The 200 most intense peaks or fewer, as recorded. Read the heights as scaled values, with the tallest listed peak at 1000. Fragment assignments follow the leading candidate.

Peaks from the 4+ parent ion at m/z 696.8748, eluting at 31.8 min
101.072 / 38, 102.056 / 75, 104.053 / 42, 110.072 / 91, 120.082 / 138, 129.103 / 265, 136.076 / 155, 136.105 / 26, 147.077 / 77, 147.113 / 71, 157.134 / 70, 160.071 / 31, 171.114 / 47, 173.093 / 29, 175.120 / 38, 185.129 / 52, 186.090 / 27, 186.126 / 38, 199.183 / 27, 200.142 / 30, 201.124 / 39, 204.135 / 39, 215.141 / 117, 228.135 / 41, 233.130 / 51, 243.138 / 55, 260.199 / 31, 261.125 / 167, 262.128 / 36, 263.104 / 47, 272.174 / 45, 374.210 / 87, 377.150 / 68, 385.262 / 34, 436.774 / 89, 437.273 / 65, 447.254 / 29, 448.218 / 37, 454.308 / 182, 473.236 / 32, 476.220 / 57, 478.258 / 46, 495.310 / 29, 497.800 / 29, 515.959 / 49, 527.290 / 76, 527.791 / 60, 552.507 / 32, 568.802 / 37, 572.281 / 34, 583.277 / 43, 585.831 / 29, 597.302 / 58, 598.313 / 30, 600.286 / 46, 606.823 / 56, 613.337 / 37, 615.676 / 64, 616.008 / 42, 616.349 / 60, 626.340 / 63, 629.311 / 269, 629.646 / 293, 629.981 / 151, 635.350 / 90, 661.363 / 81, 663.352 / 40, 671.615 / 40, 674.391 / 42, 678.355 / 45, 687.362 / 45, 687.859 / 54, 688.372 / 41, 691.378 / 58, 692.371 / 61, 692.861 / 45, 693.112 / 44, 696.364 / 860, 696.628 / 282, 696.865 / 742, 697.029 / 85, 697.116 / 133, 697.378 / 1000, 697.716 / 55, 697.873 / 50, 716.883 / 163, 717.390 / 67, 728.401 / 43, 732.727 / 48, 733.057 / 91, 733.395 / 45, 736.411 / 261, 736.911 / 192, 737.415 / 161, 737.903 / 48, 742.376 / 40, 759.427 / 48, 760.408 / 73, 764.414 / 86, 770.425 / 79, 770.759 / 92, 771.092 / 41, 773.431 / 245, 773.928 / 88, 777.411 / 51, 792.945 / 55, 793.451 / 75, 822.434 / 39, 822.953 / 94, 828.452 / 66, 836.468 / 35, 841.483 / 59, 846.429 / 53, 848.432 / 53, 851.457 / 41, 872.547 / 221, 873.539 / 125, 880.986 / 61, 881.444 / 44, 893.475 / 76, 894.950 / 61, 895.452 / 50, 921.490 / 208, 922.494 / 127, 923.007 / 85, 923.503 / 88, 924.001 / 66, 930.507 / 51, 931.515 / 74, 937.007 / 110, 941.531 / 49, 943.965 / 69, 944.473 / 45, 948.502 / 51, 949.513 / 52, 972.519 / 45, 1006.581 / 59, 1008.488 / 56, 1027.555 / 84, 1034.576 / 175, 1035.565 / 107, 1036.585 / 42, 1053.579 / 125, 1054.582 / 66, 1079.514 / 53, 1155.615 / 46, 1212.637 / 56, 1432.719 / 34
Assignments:
- 101.072: imm Q
- 102.056: imm E
- 120.082: imm F
- 129.103: y(1)-18
- 147.113: y(1)
- 186.126: y(2)-18
- 204.135: y(2)
- 263.104: b(2)
- 377.150: b(3)
- 448.218: a(4)
- 473.236: y(5)
- 476.220: b(4)
- 572.281: b(5)-17
- 598.313: y(12)-17^2+
- 606.823: y(12)^2+
- 692.371: p-18^4+
- 728.401: y(7)
- 732.727: y(21)^3+
- 733.057: y(21)^3+ M+1
- 733.395: y(21)^3+ M+2
- 770.425: y(22)^3+
- 770.759: y(22)^3+ M+1
- 771.092: y(22)^3+ M+2
- 841.483: y(8)
- 1027.555: y(10)
- 1155.615: y(11)
- 1212.637: y(12)
Best hit: FDNVITAQKLEELAGQGEIVRPGDGK
Reliability: very likely
PTMs: none | Error: +8.9 ppm | Intensity explained: 13% | Bond coverage: 12 of 25 | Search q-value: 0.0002 | From protein: CoB--CoM heterodisulfide reductase 1 iron-sulfur subunit A (DEACI_0457, A0A8S0W1S7) | Protein positions: 267-292 | Measured neutral mass: 2783.470 Da | Order not fixed by the main ion series: F1-D2, T6-A14, G17-E18, V20-R21, P22-D24
Probably co-isolated: YVRLEPYIPTMNGVPPLK/3 at m/z 696.39, with y(2) 260.199, y(4) 454.308, b(7) 921.490, b(8) 1034.576, y(10) 1053.579

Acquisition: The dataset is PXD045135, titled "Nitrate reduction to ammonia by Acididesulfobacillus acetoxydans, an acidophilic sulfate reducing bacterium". The biological material was derived from Acididesulfobacillus acetoxydans. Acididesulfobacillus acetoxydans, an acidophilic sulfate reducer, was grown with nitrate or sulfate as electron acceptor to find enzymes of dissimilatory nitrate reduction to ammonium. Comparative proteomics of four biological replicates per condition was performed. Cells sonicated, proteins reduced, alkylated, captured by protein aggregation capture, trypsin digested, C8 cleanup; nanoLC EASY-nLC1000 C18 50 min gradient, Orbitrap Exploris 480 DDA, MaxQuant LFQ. Experimental condition: strain: DSM 29876; material: cells; medium: anoxic basal medium with glycerol and yeast extract; time: mid-exponential phase; treatment: nitrate as electron acceptor (20 mM nitrate). Enzyme: trypsin. Instrument = Orbitrap Exploris 480; fragmentation = HCD.